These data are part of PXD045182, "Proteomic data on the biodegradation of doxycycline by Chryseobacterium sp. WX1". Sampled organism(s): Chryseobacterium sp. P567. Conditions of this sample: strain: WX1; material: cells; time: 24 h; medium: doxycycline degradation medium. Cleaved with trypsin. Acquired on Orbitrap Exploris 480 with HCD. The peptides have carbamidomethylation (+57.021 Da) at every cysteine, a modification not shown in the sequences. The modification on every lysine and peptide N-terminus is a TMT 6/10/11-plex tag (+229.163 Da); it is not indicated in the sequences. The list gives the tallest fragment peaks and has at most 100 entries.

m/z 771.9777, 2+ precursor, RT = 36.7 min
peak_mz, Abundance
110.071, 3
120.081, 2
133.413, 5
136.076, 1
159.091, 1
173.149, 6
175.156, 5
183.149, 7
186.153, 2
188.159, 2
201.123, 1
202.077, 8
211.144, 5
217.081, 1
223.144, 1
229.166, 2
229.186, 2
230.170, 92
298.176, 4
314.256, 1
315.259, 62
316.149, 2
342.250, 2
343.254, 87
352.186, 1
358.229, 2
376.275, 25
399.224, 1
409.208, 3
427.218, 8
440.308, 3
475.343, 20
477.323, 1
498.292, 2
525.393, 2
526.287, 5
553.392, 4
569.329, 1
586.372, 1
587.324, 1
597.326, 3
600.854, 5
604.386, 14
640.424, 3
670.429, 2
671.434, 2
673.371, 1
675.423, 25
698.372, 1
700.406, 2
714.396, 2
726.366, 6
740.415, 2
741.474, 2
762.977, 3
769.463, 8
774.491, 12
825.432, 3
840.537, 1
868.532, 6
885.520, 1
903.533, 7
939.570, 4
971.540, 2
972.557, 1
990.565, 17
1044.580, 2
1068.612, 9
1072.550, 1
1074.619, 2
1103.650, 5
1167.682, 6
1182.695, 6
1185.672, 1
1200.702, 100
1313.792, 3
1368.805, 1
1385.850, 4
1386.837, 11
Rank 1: IPLSQ(deam)VAEVK [99%]
Elemental formula: C65[13C]8H125N13[15N]2O20; Error: -1.7 ppm; Explained intensity: 85%; Bond coverage: 9 of 9; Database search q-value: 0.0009; Residues whose order the peaks leave open: none
Marked peaks:
y1 +K 376.275
y2 +V 475.343
y3 +E 604.386
y4 +A 675.423
y5 +V 774.491
y6 +Q(deam) 903.533
y7 +S 990.565
y8 +L 1103.650
y9 +P 1200.702
y9^2 600.854
b1 +I 343.254
b2 +P 440.308
b3 +L 553.392
b4 +S 640.424
b5 +Q(deam) 769.463
b6 +V 868.532
b7 +A 939.570
b8 +E 1068.612
b9 +V 1167.682
y3-18 586.372
y6-18 885.520
y7-18 972.557
y9-18 1182.695
a1 315.259
a3 525.393
a5 741.474
a6 840.537
precursor-18^2 762.977
PL-28 internal 183.149
LS internal 201.123
PL internal 211.144
SQ(deam) internal 217.081
PLS internal 298.176
SQ(deam)V internal 316.149
VAEV internal 399.224
PLSQ(deam) internal 427.218
PLSQ(deam)V internal 526.287
PLSQ(deam)VA internal 597.326
tag ion 230.170